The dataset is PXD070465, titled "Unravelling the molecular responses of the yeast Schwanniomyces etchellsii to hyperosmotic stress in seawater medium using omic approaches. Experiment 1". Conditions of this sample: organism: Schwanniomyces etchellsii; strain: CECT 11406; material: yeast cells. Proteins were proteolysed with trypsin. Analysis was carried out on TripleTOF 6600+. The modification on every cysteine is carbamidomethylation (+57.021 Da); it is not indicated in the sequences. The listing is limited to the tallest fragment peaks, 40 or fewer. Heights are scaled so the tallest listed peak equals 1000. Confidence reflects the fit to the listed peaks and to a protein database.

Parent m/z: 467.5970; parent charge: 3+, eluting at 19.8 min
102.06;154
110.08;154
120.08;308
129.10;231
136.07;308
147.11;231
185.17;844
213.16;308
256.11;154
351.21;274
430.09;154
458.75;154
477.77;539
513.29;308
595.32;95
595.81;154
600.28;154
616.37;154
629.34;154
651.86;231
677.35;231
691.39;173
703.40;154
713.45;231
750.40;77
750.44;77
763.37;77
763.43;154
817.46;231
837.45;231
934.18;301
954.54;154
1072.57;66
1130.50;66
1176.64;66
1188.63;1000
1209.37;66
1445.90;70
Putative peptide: VIYAHDIEVTLK - 90%
PTMs: none; Mass error: -1.4 ppm; Intensity explained: 49%; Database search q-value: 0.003
Interpreted peaks: 147.11 y1, 817.46 y7, 954.54 y8, 477.77 y8^2, 513.29 y9^2, 1188.63 y10, 213.16 b2, 129.10 y1-18, 185.17 a2, 136.07 Imm-Y